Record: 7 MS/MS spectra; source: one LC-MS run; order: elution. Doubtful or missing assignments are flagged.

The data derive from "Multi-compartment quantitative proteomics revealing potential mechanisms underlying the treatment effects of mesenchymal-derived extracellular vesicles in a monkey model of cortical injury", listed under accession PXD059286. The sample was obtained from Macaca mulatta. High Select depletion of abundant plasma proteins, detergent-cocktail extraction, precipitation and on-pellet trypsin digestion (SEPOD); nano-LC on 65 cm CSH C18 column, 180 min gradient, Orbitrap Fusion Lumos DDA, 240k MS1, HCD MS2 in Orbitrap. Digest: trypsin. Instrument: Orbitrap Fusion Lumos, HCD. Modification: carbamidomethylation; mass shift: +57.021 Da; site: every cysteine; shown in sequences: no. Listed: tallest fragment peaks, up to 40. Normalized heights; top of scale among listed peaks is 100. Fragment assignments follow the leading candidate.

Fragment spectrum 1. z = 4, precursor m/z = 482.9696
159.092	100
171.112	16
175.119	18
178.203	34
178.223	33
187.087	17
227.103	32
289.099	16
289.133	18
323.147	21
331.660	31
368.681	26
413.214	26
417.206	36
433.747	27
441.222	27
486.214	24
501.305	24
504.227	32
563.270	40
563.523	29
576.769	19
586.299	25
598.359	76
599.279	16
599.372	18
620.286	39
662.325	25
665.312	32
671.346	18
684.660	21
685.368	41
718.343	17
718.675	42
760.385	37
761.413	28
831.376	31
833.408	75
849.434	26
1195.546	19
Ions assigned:
| m/z | ion |
|---|---|
| 413.214 | y3 +HEK |
| 368.681 | y5(2+) +HW |
| 833.408 | y6 +P |
| 417.206 | y6(2+) |
| 576.769 | y9(2+) +SMT |
| 620.286 | y10(2+) +S |
| 289.133 | b2 +KC |
| 504.227 | b4 +QS |
| 718.343 | y5-H2O |
| 486.214 | b4-H2O |
| 159.092 | imm(W) |
Putative IDs:
1) KCQSWSSMTPHWHEK: very high
PTMs: only the fixed ones
Precursor error: +1.8 ppm
Backbone bonds with an ion: 7 of 14
Source protein: Plasminogen (PLG, P12545)
Taxon: Macaca mulatta
Probable second peptide in the scan: GDKVWVYPPEKK/3 at m/z 482.60, with y4 501.305, b5 586.299, y5 598.359, b6 685.368

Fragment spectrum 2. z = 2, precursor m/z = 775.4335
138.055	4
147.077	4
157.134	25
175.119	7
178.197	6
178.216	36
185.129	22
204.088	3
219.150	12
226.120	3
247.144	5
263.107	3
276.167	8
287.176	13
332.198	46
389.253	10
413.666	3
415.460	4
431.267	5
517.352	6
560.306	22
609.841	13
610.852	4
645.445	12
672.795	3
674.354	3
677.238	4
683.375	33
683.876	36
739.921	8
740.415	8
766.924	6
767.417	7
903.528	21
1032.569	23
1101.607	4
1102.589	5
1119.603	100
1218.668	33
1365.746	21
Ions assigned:
| m/z | ion |
|---|---|
| 175.119 | y1 +R |
| 276.167 | y2 +T |
| 389.253 | y3 +L |
| 517.352 | y4 +K |
| 645.445 | y5 +K |
| 903.528 | y7 +EE |
| 1032.569 | y8 +E |
| 1119.603 | y9 +S |
| 560.306 | y9(2+) |
| 1218.668 | y10 +V |
| 609.841 | y10(2+) |
| 1365.746 | y11 +F |
| 683.375 | y11(2+) |
| 739.921 | y12(2+) +L |
| 185.129 | b2 +AL |
| 332.198 | b3 +F |
| 431.267 | b4 +V |
| 1101.607 | y9-H2O |
| 1102.589 | y9-NH3 |
| 157.134 | a2 |
| 766.924 | parent-NH3(2+) |
| 219.150 | FV-CO internal |
| 247.144 | FV internal |
| 683.876 | y11(2+) 13C |
Putative IDs:
1) ALFVSEEEKKLTR: very high
PTMs: none
Precursor error: +0.8 ppm
Backbone bonds with an ion: 11 of 12

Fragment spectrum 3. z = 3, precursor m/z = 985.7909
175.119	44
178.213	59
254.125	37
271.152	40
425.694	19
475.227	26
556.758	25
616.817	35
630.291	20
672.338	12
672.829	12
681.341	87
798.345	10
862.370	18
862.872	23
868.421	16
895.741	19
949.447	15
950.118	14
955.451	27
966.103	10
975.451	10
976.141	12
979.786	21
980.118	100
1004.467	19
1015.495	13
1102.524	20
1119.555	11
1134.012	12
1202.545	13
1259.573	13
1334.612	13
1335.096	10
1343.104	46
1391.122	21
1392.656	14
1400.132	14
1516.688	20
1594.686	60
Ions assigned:
| m/z | ion |
|---|---|
| 175.119 | y1 +R |
| 1119.555 | y9 |
| 616.817 | y10(2+) +I |
| 681.341 | y11(2+) +E |
| 1343.104 | y22(2+) |
| 895.741 | y22(3+) |
| 271.152 | b2 +NR |
| 425.694 | b7(2+) |
| 949.447 | b8 +V |
| 475.227 | b8(2+) |
| 556.758 | b9(2+) +Y |
| 1259.573 | b10 +F |
| 630.291 | b10(2+) |
| 1594.686 | b13 +YGD |
| 862.370 | b14(2+) +E |
| 1391.122 | b23(2+) |
| 868.421 | y7-NH3 |
| 1015.495 | y8-NH3 |
| 1102.524 | y9-NH3 |
| 672.829 | y11-NH3(2+) |
| 1516.688 | y13-NH3 |
| 1334.612 | y22-NH3(2+) |
| 254.125 | b2-NH3 |
| 672.338 | b6-H2O |
| 979.786 | parent-H2O(3+) |
| 980.118 | parent-NH3(3+) |
| 862.872 | b14(2+) 13C |
Putative IDs:
1) NRPANHCVYFYGDEISFSCHGIRR: high
PTMs: only the fixed ones
Precursor error: +1.9 ppm
Backbone bonds with an ion: 9 of 23

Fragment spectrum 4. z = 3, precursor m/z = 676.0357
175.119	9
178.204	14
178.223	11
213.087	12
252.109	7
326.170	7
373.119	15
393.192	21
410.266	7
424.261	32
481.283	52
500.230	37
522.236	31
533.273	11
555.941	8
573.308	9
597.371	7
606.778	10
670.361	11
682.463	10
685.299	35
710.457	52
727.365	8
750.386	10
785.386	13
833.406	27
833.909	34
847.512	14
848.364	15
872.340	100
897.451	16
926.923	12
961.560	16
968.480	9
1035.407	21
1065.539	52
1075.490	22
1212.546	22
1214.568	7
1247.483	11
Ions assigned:
| m/z | ion |
|---|---|
| 750.386 | y7 |
| 897.451 | y8 +F |
| 968.480 | y9 +A |
| 1065.539 | y10 +P |
| 533.273 | y10(2+) |
| 597.371 | b5 |
| 710.457 | b6 +L |
| 847.512 | b7 +H |
| 424.261 | b7(2+) |
| 961.560 | b8 +N |
| 481.283 | b8(2+) |
| 682.463 | a6 |
| 670.361 | parent-NH3(3+) |
Putative IDs:
1) VRVELLHNPAFCSLATAK: high
PTMs: only the fixed ones
Precursor error: +1.1 ppm
Backbone bonds with an ion: 7 of 17

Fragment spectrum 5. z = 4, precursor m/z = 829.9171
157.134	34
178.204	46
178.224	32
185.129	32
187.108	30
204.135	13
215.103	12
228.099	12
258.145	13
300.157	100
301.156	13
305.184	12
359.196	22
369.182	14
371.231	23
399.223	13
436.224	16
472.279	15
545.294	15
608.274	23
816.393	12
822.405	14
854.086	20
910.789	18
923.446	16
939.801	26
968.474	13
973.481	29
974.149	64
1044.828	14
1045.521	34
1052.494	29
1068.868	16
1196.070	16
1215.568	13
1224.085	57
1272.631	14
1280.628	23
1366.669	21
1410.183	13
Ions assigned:
| m/z | ion |
|---|---|
| 204.135 | y2 +GK |
| 305.184 | y3 +T |
| 436.224 | y4 +M |
| 608.274 | y6 +GD |
| 822.405 | y8 +TL |
| 923.446 | y9 +T |
| 1052.494 | y10 +E |
| 1224.085 | y23(2+) |
| 816.393 | y23(3+) |
| 1280.628 | y24(2+) +I |
| 854.086 | y24(3+) |
| 910.789 | y26(3+) +GL |
| 939.801 | y27(3+) +S |
| 973.481 | y28(3+) +T |
| 185.129 | b2 +IA |
| 300.157 | b3 +D |
| 399.223 | b4 +V |
| 187.108 | y2-NH3 |
| 1215.568 | y23-NH3(2+) |
| 157.134 | a2 |
| 371.231 | a4 |
| 215.103 | DV internal |
| 258.145 | KE internal |
| 359.196 | KET internal |
Putative IDs:
1) IADVTSGLIGGEDGRVYVYNGKETTLGDMTGK: high
PTMs: none
Precursor error: +3.0 ppm
Backbone bonds with an ion: 14 of 31

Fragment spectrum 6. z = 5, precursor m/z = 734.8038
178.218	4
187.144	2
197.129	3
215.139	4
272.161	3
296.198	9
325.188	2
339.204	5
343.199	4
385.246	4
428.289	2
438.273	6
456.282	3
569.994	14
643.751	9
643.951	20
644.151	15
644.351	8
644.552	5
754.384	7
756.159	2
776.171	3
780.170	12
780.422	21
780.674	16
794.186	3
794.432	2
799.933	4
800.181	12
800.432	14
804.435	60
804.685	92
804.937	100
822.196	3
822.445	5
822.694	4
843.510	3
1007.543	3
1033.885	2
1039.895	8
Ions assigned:
| m/z | ion |
|---|---|
| 843.510 | y7 |
| 569.994 | y15(3+) |
| 1007.543 | y28(3+) |
| 1039.895 | y29(3+) +P |
| 215.139 | b2 +LT |
| 385.246 | b4 +VA |
| 456.282 | b5 +A |
| 197.129 | b2-H2O |
| 296.198 | b3-H2O |
| 438.273 | b5-H2O |
| 187.144 | a2 |
| 428.289 | a5 |
Putative IDs:
1) LTVAAPPSGGPGFLSIERPDSRPPRVGDTLNLNLR: low

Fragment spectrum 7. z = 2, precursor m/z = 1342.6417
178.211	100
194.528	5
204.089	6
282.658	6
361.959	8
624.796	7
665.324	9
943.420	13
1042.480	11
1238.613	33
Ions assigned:
| m/z | ion |
|---|---|
| 665.324 | y6 |
| 943.420 | y8 +YD |
| 1042.480 | y9 +V |
| 1238.613 | y11 +PV |
Putative IDs:
1) YGVGQCITDNGPAIPVVYDFGDAQK: low